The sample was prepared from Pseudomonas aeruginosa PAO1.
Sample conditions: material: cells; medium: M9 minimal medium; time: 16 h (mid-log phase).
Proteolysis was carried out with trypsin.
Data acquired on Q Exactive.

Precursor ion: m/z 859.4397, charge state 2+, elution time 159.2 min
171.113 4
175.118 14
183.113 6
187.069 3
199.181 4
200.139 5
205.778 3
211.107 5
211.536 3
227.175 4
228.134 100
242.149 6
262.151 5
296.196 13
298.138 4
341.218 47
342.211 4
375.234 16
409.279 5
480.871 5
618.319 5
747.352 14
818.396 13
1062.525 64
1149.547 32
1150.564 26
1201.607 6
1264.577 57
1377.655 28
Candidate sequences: {"LNLLDSPFAEQDISR": "99%"}
Chemical formula: C75H120N20O26
Calculated monoisotopic mass: 1716.8683 Da
Intensity explained: 82%
Cleavages seen: 11 of 14
From protein: Lipoprotein (PA0955, Q9I503)
Protein positions: 198-212
Order not shown by the fragments: L1-N2, P7-F8, Q11-D12
Interpreted peaks:
175.118 → y1 +R
262.151 → y2 +S
375.234 → y3 +I
618.319 → y5 +QD
747.352 → y6 +E
818.396 → y7 +A
1062.525 → y9 +PF
1149.547 → y10 +S
1264.577 → y11 +D
1377.655 → y12 +L
228.134 → b2 +LN
341.218 → b3 +L
211.107 → b2-NH3
200.139 → a2
199.181 → int LL-CO
227.175 → int LL